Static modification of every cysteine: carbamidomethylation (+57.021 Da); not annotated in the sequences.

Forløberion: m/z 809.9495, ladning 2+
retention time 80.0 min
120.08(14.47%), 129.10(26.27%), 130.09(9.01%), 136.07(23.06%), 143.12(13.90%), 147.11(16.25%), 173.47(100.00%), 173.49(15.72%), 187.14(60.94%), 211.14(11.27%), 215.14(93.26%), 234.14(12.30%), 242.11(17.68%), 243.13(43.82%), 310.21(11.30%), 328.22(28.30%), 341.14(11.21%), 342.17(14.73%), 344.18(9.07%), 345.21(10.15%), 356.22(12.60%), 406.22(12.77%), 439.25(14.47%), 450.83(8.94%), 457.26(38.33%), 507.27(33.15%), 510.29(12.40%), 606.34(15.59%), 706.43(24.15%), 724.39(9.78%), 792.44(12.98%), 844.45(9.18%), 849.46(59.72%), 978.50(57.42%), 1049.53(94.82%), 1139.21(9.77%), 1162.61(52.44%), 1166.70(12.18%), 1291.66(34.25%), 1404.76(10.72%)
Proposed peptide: TLLELAEGSVVTTASK
Probability correct: 99%
Also possible: -
Elemental formula: C70H123N17O26; Theoretical neutral mass: 1617.8825 Da; Explained intensity: 70%; Bonds covered: 12 of 15; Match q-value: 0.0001
Annotated peaks:
- y1-H2O, 129.10
- y1-NH3, 130.09
- y1, 147.11
- a2, 187.14
- b2, 215.14
- y2, 234.14
- int(LE), 243.13
- b3-H2O, 310.21
- b3, 328.22
- int(LLE), 356.22
- y4, 406.22
- b4-H2O, 439.25
- b4, 457.26
- y5, 507.27
- y6, 606.34
- y8, 792.44
- y9, 849.46
- y10, 978.50
- y11, 1049.53
- y12, 1162.61
- y13, 1291.66
- y14, 1404.76

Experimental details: Organism(s): Labeo rohita. Sample conditions: material: intestine tissue; treatment: vehicle (PBS injection); time: 48 hours post infection. The protein sample was treated with trypsin for digestion. The peptide ions were fragmented by HCD; the mass spectrometer was Orbitrap Fusion.